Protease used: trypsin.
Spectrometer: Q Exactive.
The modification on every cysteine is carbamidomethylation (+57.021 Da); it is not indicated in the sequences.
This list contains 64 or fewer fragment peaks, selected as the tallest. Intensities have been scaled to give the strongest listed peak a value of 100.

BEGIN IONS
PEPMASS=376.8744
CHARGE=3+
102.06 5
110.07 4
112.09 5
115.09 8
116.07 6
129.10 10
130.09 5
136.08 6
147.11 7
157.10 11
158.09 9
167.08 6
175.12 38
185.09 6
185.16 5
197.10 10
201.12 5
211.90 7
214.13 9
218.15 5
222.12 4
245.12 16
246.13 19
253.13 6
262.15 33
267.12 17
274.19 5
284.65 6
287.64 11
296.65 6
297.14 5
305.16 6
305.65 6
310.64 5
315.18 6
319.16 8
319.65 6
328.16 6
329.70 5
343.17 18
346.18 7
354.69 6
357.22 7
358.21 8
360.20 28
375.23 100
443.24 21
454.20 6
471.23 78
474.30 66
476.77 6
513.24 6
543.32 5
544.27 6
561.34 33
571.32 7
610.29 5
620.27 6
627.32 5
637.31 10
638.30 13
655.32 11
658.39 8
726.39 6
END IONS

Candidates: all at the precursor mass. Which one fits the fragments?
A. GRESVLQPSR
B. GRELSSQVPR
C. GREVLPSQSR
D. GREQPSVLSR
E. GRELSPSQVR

D

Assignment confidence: 0.99
Fragment annotation:
- y1+, 175.12
- y2+, 262.15
- y3+, 375.23
- y4+, 474.30
- y5+, 561.34
- y6+, 658.39
- y6++, 329.70
- b2+, 214.13
- b3+, 343.17
- b4+, 471.23
- b5++, 284.65
- b6+, 655.32
- b6++, 328.16
- y1-NH3+, 158.09
- y2-NH3+, 245.12
- y3-H2O+, 357.22
- y3-NH3+, 358.21
- y5-H2O+, 543.32
- b2-NH3+, 197.10
- b4-NH3+, 454.20
- b6-H2O+, 637.31
- b6-H2O++, 319.16
- b6-NH3++, 319.65
- a3+, 315.18
- a4+, 443.24
- a6+, 627.32
- internal PS-CO, 157.10
- internal PS-H2O, 167.08
- internal PS, 185.09
- internal LS, 201.12
- imm. E, 102.06
- imm. R-NH3, 112.09